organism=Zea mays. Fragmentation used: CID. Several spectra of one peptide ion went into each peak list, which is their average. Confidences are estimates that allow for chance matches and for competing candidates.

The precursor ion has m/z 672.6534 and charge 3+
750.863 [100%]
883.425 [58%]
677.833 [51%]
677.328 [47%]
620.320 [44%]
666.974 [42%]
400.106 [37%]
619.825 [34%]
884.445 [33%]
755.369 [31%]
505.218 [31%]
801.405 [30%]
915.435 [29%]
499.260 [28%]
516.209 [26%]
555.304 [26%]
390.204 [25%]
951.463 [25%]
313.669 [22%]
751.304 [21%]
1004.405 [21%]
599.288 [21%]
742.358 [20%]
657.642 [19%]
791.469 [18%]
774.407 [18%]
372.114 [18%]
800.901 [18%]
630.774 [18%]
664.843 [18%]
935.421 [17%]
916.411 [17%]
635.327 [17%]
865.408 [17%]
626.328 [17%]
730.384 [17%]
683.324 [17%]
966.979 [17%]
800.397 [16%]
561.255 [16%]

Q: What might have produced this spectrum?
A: WN(deam)DVFDELIQEHVQSR
Confidence: 99%

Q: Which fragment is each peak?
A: 390.204 y3 +QSR, 626.328 y5 +HV, 313.669 y5 2+, 755.369 y6 +E, 883.425 y7 +Q, 555.304 y9 2+ +LI, 619.825 y10 2+ +E, 677.328 y11 2+ +D, 750.863 y12 2+ +F, 800.397 y13 2+ +V, 915.435 y15 2+ +N(deam)D, 516.209 b4, 865.408 y7-H2O, 742.358 y12-NH3 2+, 400.106 b3-NH3, 666.974 parent-NH3 3+, 505.218 int FDEL, 620.320 y10 2+ isotope, 677.833 y11 2+ isotope, 800.901 y13 2+ isotope, 801.405 y13 2+ 2nd isotope